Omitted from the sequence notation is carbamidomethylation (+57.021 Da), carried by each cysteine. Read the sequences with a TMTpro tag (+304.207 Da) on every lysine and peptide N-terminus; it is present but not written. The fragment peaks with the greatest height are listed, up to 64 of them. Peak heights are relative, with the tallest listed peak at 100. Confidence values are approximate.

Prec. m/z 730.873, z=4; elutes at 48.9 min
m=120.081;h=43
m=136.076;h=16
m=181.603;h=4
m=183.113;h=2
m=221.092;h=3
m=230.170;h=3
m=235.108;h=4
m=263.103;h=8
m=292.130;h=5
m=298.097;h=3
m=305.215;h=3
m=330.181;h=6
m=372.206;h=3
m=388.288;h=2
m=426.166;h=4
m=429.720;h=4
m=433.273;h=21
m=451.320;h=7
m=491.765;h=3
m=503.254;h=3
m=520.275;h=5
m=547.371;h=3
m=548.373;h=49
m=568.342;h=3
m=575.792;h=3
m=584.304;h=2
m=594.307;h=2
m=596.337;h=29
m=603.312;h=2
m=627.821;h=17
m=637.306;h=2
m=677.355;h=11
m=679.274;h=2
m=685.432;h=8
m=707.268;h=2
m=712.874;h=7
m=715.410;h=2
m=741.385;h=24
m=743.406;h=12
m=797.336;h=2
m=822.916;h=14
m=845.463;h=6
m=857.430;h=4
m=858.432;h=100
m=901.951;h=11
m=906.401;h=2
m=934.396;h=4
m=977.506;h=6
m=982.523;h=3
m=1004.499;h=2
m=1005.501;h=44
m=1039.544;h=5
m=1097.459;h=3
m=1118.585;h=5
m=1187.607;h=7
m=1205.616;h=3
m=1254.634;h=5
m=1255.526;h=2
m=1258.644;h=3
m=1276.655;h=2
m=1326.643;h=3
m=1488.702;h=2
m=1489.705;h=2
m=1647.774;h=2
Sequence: QYFDFLSAYGAVSQGHCHPK [very strong, 99%]
Modified residues: only the fixed ones
Calculated monoisotopic mass: 2919.4623 Da
Cleavages seen: 19 of 19
From protein: Ornithine aminotransferase, mitochondrial (Oat, P29758)
Organism: Mus musculus
Fragment ions:
* 858.432 = b4
* 548.373 = y2
* 1005.501 = b5
* 120.081 = F immonium
* 596.337 = b2
* 741.385 = y11 2+
* 433.273 = b1
* 627.821 = y8 2+
* 136.076 = Y immonium
* 822.916 = y12 2+
* 743.406 = b3
* 677.355 = y9 2+
* 901.951 = y14 2+
* 685.432 = y3
* 263.103 = internal FD
* 451.320 = y1
* 712.874 = y10 2+
* 1187.607 = b7-H2O
* 845.463 = y4
* 977.506 = a5
* 1039.544 = y6
* 1118.585 = b6
* 292.130 = internal AYG
* 1254.634 = y8
* 520.275 = y6 2+
* 235.108 = internal AY
* 426.166 = internal YFD
* 575.792 = y7-NH3 2+
* 221.092 = internal YG
* 568.342 = a2
* 491.765 = y5 2+
* 982.523 = y5
* 305.215 = cleaved tag
* 1205.616 = b7
* 1258.644 = b8-H2O
* 298.097 = internal HC
* 715.410 = a3
* 584.304 = y7 2+
* 1276.655 = b8

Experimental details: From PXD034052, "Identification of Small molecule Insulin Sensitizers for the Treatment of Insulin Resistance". The analysed material came from Mus musculus. Sample details: multiplex: pooled TMTpro-16plex channels of mixed experimental conditions. The digesting enzyme was trypsin. Fragmentation was carried out by HCD, with Orbitrap Eclipse as the instrument.